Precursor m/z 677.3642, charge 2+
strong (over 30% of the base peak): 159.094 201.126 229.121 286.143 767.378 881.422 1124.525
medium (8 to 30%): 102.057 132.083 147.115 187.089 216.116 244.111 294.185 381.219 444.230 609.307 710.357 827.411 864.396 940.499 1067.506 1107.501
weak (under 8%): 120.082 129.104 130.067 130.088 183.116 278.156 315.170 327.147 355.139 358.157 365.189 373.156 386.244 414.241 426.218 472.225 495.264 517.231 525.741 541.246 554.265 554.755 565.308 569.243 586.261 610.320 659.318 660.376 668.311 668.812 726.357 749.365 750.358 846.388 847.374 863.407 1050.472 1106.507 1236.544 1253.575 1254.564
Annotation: y1 at 147.12 | y7 at 726.36 | y8 at 827.41 | y9 at 940.50 | b2 at 201.13 | b3 at 315.17 | b4 at 414.24 | y1-H2O at 129.10 | y1-NH3 at 130.09 | b2-H2O at 183.12 | a4 at 386.24 | Imm-E at 102.06
Assignment: ISNVITAAHNEGK (prob. 0.98)
Molecular formula: C57H96N18O20; Calculated monoisotopic mass: 1352.7048 Da; Precursor error: +6.7 ppm; Explained intensity: 22%; Backbone bonds with an ion: 6 of 12; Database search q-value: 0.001; Termini: one end was not made by the enzyme; Order not shown by the fragments: I1-S2, A7-G12

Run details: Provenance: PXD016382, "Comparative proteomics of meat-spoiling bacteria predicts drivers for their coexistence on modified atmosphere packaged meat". Conditions of this sample: material: bacterial cells; medium: meat simulation medium; time: exponential growth phase. The protein sample was treated with trypsin for digestion. These are HCD spectra acquired on Q Exactive HF-X.